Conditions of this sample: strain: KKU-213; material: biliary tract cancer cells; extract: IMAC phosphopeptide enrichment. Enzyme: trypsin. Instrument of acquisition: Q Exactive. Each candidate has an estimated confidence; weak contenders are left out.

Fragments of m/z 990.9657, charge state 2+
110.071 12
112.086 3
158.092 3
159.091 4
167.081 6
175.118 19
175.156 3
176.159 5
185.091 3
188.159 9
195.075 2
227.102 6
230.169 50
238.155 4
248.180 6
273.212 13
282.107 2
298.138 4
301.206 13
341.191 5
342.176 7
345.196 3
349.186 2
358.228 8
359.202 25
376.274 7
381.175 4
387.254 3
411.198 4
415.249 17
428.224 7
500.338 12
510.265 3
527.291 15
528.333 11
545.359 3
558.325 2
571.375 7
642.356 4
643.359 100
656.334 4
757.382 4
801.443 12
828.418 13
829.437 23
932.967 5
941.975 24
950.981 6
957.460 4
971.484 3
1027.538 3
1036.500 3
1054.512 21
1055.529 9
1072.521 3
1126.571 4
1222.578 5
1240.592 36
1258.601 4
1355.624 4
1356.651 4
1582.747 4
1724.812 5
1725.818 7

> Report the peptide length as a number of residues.
A total of 16 residues.

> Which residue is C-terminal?
Arginine [R].

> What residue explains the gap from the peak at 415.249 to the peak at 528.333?
Difference 113.084, in line with leucine or isoleucine (L/I) (residue mass 113.084).

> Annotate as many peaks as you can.
175.118 y1 +R, 359.202 y3 +PS, 301.206 b1 +[TMT6plex]-A, 358.228 b2 +G, 415.249 b3 +G, 528.333 b4 +L, 643.359 b5 +D, 829.437 b6 +W, 1055.529 b8 +PE, 1126.571 b9 +A, 1356.651 b11 +TE, 158.092 y1-NH3, 341.191 y3-H2O, 342.176 y3-NH3, 428.224 y4-H3PO4, 527.291 y5-H3PO4, 656.334 y6-H3PO4, 757.382 y7-H3PO4, 828.418 y8-H3PO4, 957.460 y9-H3PO4, 1054.512 y10-H3PO4, 1240.592 y11-H3PO4, 1355.624 y12-H3PO4, 1582.747 y15-H3PO4, 273.212 a1, 387.254 a3, 500.338 a4, 801.443 a6, 1027.538 a8, 941.975 p-H3PO4^2, 167.081 internal PS-H2O, 185.091 internal PS, 227.102 internal PE, 298.138 internal PEA, 112.086 R-NH3 immonium, 159.091 W immonium, 230.169 tag ion

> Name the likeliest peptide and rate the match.
[TMT6plex]-AGGLDWPEATEVS[Phospho]PSR 0.99